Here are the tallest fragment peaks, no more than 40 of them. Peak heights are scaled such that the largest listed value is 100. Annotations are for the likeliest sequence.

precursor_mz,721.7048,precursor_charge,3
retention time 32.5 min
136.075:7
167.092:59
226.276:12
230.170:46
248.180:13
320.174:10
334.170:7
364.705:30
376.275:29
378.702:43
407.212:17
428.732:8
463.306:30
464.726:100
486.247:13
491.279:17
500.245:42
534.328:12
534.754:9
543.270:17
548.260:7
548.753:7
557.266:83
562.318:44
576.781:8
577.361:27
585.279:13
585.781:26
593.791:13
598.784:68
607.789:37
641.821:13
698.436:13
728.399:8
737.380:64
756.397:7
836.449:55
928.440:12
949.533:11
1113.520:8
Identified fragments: y1 (376.275); y2 (463.306); y4 (737.380); y5 (836.449); y6 (949.533); b2 (491.279); b3 (562.318); b4 (756.397); b4++ (378.702); b5++ (407.212); b6 (928.440); b6++ (464.726); b7++ (500.245); b8 (1113.520); b8++ (557.266); b9++ (607.789); b8-H2O++ (548.260); b8-NH3++ (548.753); b9-H2O++ (598.784); a3 (534.328); a4 (728.399); cleaved tag (230.170)
Peptide call: [TMT6plex]-FNAH[Carbamidomethyl]GDANTIVC[Carbamidomethyl]NSK[TMT6plex]
Conf.: 90%
Modifications: a TMT 6/10/11-plex tag on the N-terminus, carbamidomethylation on H4, carbamidomethylation on C12 and a TMT 6/10/11-plex tag on K15
From protein: Galectin-1 (LGALS1, P09382)
Protein's organism: Homo sapiens
Precursor neutral mass: 2162.093 Da

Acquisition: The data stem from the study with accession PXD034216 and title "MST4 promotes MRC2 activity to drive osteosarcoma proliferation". The material is from Homo sapiens. Recorded for this sample: strain: SaOS-2; material: osteosarcoma cells; tmt mix: MST4 overexpression and empty vector control, three replicates each. The proteins had been digested by trypsin. For these measurements the instrument was Orbitrap Fusion and fragmentation was done by HCD.